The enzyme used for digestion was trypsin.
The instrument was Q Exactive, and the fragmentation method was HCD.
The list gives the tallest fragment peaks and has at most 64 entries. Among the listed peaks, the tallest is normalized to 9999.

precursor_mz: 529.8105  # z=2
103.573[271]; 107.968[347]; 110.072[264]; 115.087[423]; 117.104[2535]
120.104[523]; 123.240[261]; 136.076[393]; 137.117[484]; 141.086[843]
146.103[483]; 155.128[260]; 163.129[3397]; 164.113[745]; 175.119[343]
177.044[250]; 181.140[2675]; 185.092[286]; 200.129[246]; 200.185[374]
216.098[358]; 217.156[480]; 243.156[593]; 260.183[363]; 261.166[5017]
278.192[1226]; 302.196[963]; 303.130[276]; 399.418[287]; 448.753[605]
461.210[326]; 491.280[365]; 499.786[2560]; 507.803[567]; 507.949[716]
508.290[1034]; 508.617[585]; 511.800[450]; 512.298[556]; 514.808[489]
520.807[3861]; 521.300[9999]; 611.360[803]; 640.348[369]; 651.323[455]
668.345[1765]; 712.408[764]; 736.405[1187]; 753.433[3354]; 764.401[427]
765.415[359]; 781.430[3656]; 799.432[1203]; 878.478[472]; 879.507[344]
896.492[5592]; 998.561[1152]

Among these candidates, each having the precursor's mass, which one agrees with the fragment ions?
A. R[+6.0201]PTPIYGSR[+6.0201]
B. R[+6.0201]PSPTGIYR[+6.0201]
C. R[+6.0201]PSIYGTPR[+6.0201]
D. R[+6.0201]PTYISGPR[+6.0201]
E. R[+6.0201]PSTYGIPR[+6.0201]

The answer is R[+6.0201]PSTYGIPR[+6.0201], option E. Count the b and y ions that match: 6 for A, 7 for B, 9 for C, 8 for D and 11 for E.

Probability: 99%
Peak annotations:
y1	181.14
y2	278.19
y5	611.36
y6	712.41
y7	799.43
y8	896.49
y8++	448.75
b2	260.18
b6	668.35
b7	781.43
b8	878.48
y1-H2O	163.13
y1-NH3	164.11
y2-NH3	261.17
b2-NH3	243.16
b6-NH3	651.32
b7-NH3	764.40
a6	640.35
a7	753.43
precursor-H2O++	520.81
precursor-NH3++	521.30
internal-PS	185.09
imm Y	136.08